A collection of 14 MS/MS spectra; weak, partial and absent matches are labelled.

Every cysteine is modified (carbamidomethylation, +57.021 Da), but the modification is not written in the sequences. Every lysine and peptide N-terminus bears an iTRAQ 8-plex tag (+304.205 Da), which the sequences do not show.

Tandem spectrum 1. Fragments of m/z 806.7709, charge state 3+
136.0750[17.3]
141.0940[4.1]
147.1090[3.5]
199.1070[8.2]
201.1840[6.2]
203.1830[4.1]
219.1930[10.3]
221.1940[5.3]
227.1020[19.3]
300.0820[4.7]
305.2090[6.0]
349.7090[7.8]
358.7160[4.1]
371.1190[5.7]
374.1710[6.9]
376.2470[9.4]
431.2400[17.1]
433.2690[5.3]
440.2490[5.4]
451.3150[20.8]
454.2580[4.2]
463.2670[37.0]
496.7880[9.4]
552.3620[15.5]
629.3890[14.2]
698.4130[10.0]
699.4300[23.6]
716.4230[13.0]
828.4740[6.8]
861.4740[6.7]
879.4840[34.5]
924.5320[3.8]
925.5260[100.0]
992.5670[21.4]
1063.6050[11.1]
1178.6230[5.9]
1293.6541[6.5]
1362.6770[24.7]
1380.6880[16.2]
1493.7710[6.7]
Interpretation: AGPVSYLADDSIPEFTK
Posterior probability: 0.99
PTMs: only the fixed ones
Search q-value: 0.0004
Neutral mass: 2417.291 Da
Labelled peaks: y1 +K (451.3150) | y2 +T (552.3620) | y3 +F (699.4300) | y4 +E (828.4740) | y5 +P (925.5260) | y5 2+ (463.2670) | b1 +A (376.2470) | b2 +G (433.2690) | b4 +PV (629.3890) | b5 +S (716.4230) | b6 +Y (879.4840) | b7 +L (992.5670) | b8 +A (1063.6050) | b9 +D (1178.6230) | b10 +D (1293.6541) | b11 +S (1380.6880) | b12 +I (1493.7710) | y5-H2O 2+ (454.2580) | b5-H2O (698.4130) | b6-H2O (861.4740) | b11-H2O (1362.6770) | int. PE-CO (199.1070) | int. PE (227.1020) | int. PEF (374.1710) | imm Y (136.0750) | tag ion (305.2090)

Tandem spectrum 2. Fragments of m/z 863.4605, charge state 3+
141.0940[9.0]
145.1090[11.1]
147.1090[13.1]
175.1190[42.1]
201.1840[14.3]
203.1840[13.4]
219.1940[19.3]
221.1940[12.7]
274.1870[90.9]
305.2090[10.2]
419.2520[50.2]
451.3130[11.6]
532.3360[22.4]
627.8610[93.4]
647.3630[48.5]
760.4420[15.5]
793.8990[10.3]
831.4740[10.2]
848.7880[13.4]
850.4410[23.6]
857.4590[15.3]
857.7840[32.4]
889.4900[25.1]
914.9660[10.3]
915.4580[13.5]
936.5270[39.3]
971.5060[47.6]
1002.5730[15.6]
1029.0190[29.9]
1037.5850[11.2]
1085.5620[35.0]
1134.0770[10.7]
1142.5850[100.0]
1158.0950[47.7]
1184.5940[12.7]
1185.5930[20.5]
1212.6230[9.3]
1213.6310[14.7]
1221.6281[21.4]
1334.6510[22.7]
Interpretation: NIDIELGCDSLTPIRSPEVR
Posterior probability: 0.90
PTMs: only the fixed ones
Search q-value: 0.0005
Neutral mass: 2587.360 Da
Labelled peaks: y1 +R (175.1190) | y2 +V (274.1870) | y11 2+ (627.8610) | y14 2+ +GCD (793.8990) | y15 2+ +L (850.4410) | y16 2+ +E (914.9660) | y17 2+ +I (971.5060) | y18 2+ +D (1029.0190) | y19 2+ +I (1085.5620) | b1 +N (419.2520) | b2 +I (532.3360) | b3 +D (647.3630) | b4 +I (760.4420) | b5 +E (889.4900) | b6 +L (1002.5730) | b9 +GCD (1334.6510) | b18 2+ (1158.0950) | y8-NH3 (936.5270) | precursor-H2O 3+ (857.4590) | precursor-NH3 3+ (857.7840) | tag ion (305.2090)

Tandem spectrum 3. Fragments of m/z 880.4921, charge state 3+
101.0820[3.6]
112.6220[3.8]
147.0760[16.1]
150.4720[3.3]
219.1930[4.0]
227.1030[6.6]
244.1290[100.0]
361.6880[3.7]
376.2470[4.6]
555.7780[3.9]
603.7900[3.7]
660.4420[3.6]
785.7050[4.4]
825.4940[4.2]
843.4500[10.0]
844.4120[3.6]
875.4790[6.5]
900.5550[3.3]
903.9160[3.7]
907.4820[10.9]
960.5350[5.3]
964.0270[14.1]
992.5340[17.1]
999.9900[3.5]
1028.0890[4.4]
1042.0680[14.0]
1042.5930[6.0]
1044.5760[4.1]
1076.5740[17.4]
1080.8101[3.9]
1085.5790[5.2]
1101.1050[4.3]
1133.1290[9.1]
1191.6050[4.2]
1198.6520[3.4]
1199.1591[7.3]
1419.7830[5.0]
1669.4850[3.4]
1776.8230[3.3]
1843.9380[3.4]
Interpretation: AAQM(ox)GILALMVHEQLGVSLLPQ
Posterior probability: 0.65
Lower-ranked matches: AAQMGILALM(ox)VHEQLGVSLLPQ - 0.25
Neutral mass: 2638.454 Da
Labelled peaks, assuming the first: y1 +Q (147.0760) | y2 +P (244.1290) | b1 +A (376.2470) | b11 (1419.7830) | b13 2+ +HE (843.4500) | b14 2+ +Q (907.4820) | b15 2+ +L (964.0270) | b16 2+ +G (992.5340) | b17 2+ +V (1042.0680) | b18 2+ +S (1085.5790) | b20 2+ +LL (1198.6520) | y2-NH3 (227.1030) | b18-H2O 2+ (1076.5740) | b19-H2O 2+ (1133.1290) | b20 2+ 13C (1199.1591)

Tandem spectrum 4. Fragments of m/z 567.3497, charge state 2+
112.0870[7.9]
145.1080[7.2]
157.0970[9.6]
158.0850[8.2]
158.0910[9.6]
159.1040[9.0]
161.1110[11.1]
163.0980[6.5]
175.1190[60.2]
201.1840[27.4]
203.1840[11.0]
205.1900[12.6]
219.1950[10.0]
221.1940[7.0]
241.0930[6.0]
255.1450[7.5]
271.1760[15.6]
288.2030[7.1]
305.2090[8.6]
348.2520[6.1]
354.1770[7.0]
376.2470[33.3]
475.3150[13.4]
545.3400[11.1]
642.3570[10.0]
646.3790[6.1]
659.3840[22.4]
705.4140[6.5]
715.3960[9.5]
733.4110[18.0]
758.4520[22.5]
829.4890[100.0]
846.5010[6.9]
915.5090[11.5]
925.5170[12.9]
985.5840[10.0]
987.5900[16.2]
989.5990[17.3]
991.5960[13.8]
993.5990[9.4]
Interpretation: AVNGSIIR
Posterior probability: 0.99
PTMs: only the fixed ones
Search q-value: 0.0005
Neutral mass: 1132.685 Da
Labelled peaks: y1 +R (175.1190) | y2 +I (288.2030) | y5 +GSI (545.3400) | y6 +N (659.3840) | y7 +V (758.4520) | b1 +A (376.2470) | b2 +V (475.3150) | b4 +NG (646.3790) | b5 +S (733.4110) | b6 +I (846.5010) | y1-NH3 (158.0910) | y2-NH3 (271.1760) | y6-NH3 (642.3570) | b5-H2O (715.3960) | a1 (348.2520) | imm R-NH3 (112.0870)

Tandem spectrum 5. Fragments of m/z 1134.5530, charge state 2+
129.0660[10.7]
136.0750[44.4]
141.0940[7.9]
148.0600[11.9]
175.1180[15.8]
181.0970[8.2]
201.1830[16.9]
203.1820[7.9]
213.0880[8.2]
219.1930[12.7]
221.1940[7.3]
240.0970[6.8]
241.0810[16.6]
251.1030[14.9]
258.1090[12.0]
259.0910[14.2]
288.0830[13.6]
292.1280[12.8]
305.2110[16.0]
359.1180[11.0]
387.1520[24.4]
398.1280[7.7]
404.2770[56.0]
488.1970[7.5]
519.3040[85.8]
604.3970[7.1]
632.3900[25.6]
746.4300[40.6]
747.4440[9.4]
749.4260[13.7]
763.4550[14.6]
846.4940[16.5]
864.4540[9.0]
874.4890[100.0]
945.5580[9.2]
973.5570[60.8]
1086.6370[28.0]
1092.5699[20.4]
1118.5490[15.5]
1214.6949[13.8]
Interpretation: VDLNQVLQAGAGDDYQEE
Posterior probability: 0.99
PTMs: only the fixed ones
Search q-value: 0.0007
Neutral mass: 2267.091 Da
Labelled peaks: y1 +E (148.0600) | b1 +V (404.2770) | b2 +D (519.3040) | b3 +L (632.3900) | b4 +N (746.4300) | b5 +Q (874.4890) | b6 +V (973.5570) | b7 +L (1086.6370) | b8 +Q (1214.6949) | y2-H2O (259.0910) | y3-H2O (387.1520) | a3 (604.3970) | a5 (846.4940) | a6 (945.5580) | int. AG (129.0660) | int. QE-H2O (240.0970) | int. QE (258.1090) | int. GDD (288.0830) | int. YQ (292.1280) | int. AGDD (359.1180) | imm Y (136.0750) | tag ion (305.2110)

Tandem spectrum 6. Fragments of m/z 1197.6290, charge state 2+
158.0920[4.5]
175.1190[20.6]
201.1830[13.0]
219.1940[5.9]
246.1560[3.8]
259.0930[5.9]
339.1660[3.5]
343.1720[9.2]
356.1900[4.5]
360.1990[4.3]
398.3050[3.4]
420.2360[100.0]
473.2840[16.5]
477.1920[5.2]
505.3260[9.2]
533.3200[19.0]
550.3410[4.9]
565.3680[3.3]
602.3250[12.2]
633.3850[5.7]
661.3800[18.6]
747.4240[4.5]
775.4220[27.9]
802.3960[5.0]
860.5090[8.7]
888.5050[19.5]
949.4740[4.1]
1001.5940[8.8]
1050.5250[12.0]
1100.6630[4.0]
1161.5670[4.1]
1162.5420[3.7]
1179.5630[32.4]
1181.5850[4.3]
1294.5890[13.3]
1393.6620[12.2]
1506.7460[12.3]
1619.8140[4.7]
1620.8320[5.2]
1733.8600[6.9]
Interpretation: DLQNLLVDETFAEEINAR
Posterior probability: 0.99
PTMs: only the fixed ones
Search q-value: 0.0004
Neutral mass: 2393.243 Da
Labelled peaks: y1 +R (175.1190) | y2 +A (246.1560) | y3 +N (360.1990) | y4 +I (473.2840) | y5 +E (602.3250) | y7 +AE (802.3960) | y8 +F (949.4740) | y9 +T (1050.5250) | y10 +E (1179.5630) | y11 +D (1294.5890) | y12 +V (1393.6620) | y13 +L (1506.7460) | y14 +L (1619.8140) | y15 +N (1733.8600) | b1 +D (420.2360) | b2 +L (533.3200) | b3 +Q (661.3800) | b4 +N (775.4220) | b5 +L (888.5050) | b6 +L (1001.5940) | b7 +V (1100.6630) | y1-NH3 (158.0920) | y3-NH3 (343.1720) | y10-H2O (1161.5670) | y10-NH3 (1162.5420) | a2 (505.3260) | a3 (633.3850) | a5 (860.5090) | int. EE (259.0930) | int. LQN (356.1900)

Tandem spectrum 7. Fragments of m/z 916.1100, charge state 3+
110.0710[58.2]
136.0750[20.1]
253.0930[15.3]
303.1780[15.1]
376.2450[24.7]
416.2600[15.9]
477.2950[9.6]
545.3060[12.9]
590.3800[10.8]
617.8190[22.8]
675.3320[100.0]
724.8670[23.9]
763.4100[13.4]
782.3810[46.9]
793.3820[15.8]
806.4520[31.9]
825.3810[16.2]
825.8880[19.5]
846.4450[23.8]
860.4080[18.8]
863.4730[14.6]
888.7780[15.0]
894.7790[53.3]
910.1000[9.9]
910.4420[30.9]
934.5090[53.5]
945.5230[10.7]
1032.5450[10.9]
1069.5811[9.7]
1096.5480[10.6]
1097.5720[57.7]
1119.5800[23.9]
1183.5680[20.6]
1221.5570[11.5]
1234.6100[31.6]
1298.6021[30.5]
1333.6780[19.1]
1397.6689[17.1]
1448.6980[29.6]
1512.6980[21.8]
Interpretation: ATLTDGAYHDVDSSVM(ox)AFEIAGR
Posterior probability: 0.99
PTMs: oxidation on M16
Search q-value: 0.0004
Neutral mass: 2745.308 Da
Labelled peaks: y3 +AGR (303.1780) | y4 +I (416.2600) | y5 +E (545.3060) | y7 +AF (763.4100) | y8 +M(ox) (910.4420) | y10 +SV (1096.5480) | y11 +S (1183.5680) | y12 +D (1298.6021) | y13 +V (1397.6689) | y14 +D (1512.6980) | y15 2+ +H (825.3810) | b1 +A (376.2450) | b2 +T (477.2950) | b3 +L (590.3800) | b5 +TD (806.4520) | b6 +G (863.4730) | b7 +A (934.5090) | b8 +Y (1097.5720) | b9 2+ +H (617.8190) | b10 2+ +D (675.3320) | b11 2+ +V (724.8670) | b12 2+ +D (782.3810) | b13 2+ +S (825.8880) | y8-CH4SO (846.4450) | y10-CH4SO (1032.5450) | y11-CH4SO (1119.5800) | y13-CH4SO (1333.6780) | y14-CH4SO (1448.6980) | y15-CH4SO 2+ (793.3820) | b14-H2O 2+ (860.4080) | a8 (1069.5811) | precursor-CH4SO 3+ (894.7790) | precursor-H2O 3+ (910.1000) | int. HD (253.0930) | imm H (110.0710) | imm Y (136.0750)

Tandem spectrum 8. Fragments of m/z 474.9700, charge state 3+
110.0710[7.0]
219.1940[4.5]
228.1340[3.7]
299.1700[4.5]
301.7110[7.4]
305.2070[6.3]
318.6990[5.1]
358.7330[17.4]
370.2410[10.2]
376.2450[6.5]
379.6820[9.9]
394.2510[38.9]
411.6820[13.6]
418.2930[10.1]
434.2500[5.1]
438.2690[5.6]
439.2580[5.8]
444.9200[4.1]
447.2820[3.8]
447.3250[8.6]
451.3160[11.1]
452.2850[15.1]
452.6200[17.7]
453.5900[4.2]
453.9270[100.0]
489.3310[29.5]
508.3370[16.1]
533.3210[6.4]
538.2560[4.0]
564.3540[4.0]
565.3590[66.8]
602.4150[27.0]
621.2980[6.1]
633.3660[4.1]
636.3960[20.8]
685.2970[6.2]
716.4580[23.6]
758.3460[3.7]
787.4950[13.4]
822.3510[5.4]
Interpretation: LALNAAGGK
Posterior probability: 0.99
PTMs: only the fixed ones
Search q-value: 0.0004
Neutral mass: 1421.888 Da
Labelled peaks: y1 +K (451.3160) | y2 +G (508.3370) | y3 +G (565.3590) | y4 +A (636.3960) | y4 2+ (318.6990) | b1 +L (418.2930) | b2 +A (489.3310) | b3 +L (602.4150) | b4 +N (716.4580) | b5 +A (787.4950) | int. ALN (299.1700)

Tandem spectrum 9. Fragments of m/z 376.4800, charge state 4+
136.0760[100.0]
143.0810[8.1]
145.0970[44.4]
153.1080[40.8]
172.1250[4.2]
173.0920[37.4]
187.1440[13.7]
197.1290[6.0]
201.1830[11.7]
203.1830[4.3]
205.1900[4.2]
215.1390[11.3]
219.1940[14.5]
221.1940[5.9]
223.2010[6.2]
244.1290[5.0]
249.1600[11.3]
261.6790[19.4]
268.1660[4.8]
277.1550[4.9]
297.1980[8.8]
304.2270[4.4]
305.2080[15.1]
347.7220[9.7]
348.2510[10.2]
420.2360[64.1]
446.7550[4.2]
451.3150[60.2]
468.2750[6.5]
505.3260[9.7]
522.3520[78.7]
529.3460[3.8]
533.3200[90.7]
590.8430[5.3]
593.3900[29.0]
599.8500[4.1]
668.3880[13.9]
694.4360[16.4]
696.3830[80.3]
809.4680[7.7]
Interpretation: DLYITAAK
Posterior probability: 0.99
PTMs: only the fixed ones
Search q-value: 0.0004
Neutral mass: 1501.891 Da
Labelled peaks: y1 +K (451.3150) | y2 +A (522.3520) | y2 2+ (261.6790) | y3 +A (593.3900) | y3 2+ (297.1980) | y4 +T (694.4360) | y4 2+ (347.7220) | b1 +D (420.2360) | b2 +L (533.3200) | b3 +Y (696.3830) | b4 +I (809.4680) | a2 (505.3260) | a3 (668.3880) | int. AA (143.0810) | int. TA-CO (145.0970) | int. TA (173.0920) | int. IT-CO (187.1440) | int. IT-H2O (197.1290) | int. IT (215.1390) | int. TAA (244.1290) | int. LY-CO (249.1600) | int. LY (277.1550) | imm Y (136.0760) | tag ion (305.2080)

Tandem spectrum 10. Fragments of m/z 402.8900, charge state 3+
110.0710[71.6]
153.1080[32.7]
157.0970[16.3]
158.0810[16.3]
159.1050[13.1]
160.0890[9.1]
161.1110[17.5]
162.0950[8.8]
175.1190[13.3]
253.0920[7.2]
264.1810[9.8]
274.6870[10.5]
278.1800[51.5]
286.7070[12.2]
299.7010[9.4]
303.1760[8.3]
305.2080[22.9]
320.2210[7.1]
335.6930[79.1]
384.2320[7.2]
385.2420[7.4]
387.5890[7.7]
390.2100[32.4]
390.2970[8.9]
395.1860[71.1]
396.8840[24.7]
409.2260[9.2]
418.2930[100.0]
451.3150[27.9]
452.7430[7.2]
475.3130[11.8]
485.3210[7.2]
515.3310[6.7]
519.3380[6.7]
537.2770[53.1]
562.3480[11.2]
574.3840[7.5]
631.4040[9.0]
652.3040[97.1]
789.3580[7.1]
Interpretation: LHDFSGAR
Posterior probability: 0.99
PTMs: only the fixed ones
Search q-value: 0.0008
Neutral mass: 1205.648 Da
Labelled peaks: y1 +R (175.1190) | y3 +GA (303.1760) | y4 +S (390.2100) | y5 +F (537.2770) | y6 +D (652.3040) | y7 +H (789.3580) | y7 2+ (395.1860) | b1 +L (418.2930) | b2 2+ +H (278.1800) | b3 2+ +D (335.6930) | b4 2+ +F (409.2260) | b5 2+ +S (452.7430) | a1 (390.2970) | precursor-H2O 3+ (396.8840) | int. HD (253.0920) | imm H (110.0710)

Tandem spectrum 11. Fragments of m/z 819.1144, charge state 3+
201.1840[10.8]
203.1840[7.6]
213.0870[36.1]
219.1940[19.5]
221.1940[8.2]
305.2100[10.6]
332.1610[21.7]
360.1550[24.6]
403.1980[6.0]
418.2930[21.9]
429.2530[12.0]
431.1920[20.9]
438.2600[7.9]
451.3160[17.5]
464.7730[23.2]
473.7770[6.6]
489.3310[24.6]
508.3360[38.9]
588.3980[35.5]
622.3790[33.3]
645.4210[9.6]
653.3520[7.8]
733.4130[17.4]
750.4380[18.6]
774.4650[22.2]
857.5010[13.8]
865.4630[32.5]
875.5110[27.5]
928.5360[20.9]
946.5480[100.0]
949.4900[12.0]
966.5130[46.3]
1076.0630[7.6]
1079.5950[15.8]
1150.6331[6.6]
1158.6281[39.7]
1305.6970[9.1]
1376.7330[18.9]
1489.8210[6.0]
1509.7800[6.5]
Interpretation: LAVGETAPDFALTDQNGK
Posterior probability: 0.99
PTMs: only the fixed ones
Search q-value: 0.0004
Neutral mass: 2454.321 Da
Labelled peaks: y1 +K (451.3160) | y2 +G (508.3360) | y3 +N (622.3790) | y4 +Q (750.4380) | y5 +D (865.4630) | y6 +T (966.5130) | y7 +L (1079.5950) | y8 +A (1150.6331) | y11 +PDF (1509.7800) | b1 +L (418.2930) | b2 +A (489.3310) | b3 +V (588.3980) | b4 +G (645.4210) | b5 +E (774.4650) | b6 +T (875.5110) | b7 +A (946.5480) | b9 +PD (1158.6281) | b10 +F (1305.6970) | b11 +A (1376.7330) | b12 +L (1489.8210) | y4-NH3 (733.4130) | y6-NH3 (949.4900) | b6-H2O (857.5010) | b7-H2O (928.5360) | int. PD (213.0870) | int. PDF (360.1550) | int. APDF (431.1920) | tag ion (305.2100)

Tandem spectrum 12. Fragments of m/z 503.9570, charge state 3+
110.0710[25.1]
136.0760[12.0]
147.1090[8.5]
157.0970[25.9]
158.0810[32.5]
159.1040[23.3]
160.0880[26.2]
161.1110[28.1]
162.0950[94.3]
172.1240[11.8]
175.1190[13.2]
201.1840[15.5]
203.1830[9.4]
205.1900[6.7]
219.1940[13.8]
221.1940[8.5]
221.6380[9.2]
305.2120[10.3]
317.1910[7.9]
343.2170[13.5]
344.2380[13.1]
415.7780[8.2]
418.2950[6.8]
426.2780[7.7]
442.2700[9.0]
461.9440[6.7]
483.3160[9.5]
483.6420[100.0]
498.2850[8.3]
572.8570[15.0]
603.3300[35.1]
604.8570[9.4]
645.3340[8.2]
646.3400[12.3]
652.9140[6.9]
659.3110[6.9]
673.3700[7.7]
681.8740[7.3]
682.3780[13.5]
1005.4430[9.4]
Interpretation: NKYFSSR
Posterior probability: 0.90
PTMs: only the fixed ones
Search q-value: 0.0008
Neutral mass: 1508.849 Da
Labelled peaks: y1 +R (175.1190) | y5 (659.3110) | b2 2+ +NK (426.2780) | precursor-NH3 3+ (498.2850) | imm Y (136.0760) | tag ion (305.2120)

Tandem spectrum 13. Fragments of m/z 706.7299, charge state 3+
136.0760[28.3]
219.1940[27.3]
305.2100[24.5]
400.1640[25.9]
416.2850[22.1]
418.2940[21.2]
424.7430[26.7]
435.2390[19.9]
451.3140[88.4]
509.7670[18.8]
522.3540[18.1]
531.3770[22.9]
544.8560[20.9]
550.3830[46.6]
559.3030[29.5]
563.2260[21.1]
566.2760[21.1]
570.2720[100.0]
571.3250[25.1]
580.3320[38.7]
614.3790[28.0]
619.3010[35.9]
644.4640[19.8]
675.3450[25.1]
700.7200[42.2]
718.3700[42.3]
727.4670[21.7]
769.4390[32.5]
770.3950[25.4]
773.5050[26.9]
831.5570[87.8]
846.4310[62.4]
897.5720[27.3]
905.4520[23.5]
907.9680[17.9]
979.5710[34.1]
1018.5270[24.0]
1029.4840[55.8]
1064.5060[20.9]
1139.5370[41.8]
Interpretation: IILEQGNSLQVSDLER
Posterior probability: 0.90
PTMs: only the fixed ones
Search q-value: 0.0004
Neutral mass: 2117.168 Da
Labelled peaks: y5 (619.3010) | y6 +V (718.3700) | y7 +Q (846.4310) | b1 +I (418.2940) | b2 +I (531.3770) | b3 +L (644.4640) | b4 +E (773.5050) | precursor-H2O 3+ (700.7200) | tag ion (305.2100)

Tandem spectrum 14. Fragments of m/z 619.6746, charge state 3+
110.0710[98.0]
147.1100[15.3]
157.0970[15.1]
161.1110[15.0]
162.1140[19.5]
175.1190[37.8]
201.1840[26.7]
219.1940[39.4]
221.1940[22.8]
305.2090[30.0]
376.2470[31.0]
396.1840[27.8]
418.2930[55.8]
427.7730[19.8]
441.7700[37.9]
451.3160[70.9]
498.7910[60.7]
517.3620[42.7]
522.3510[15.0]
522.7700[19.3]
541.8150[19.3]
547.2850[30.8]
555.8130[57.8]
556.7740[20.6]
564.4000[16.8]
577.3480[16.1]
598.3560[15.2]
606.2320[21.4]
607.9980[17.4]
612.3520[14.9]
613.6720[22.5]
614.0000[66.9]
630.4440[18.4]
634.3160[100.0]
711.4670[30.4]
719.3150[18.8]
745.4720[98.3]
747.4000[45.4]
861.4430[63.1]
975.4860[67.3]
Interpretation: LVLDHNNLSGEVSR
Posterior probability: 0.99
PTMs: only the fixed ones
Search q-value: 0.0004
Neutral mass: 1856.002 Da
Labelled peaks: y1 +R (175.1190) | y5 (547.2850) | y6 +S (634.3160) | y7 +L (747.4000) | y8 +N (861.4430) | y9 +N (975.4860) | y10 2+ +H (556.7740) | b1 +L (418.2930) | b2 +V (517.3620) | b3 +L (630.4440) | b4 +D (745.4720) | b5 2+ +H (441.7700) | b6 2+ +N (498.7910) | b7 2+ +N (555.8130) | b8 2+ +L (612.3520) | precursor-H2O 3+ (613.6720) | precursor-NH3 3+ (614.0000) | imm H (110.0710) | tag ion (305.2090)

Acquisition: Organism: Phaeodactylum tricornutum. The diatom Phaeodactylum tricornutum was grown under varying iron levels over a diel cycle, or under short-term nitrogen changes with different nitrogen sources. The proteome and phosphoproteome were profiled with iTRAQ labelling to find phosphorylation changes tied to nutrient status. Digestion of the proteins employed trypsin. Analysis was carried out on LTQ Orbitrap Velos.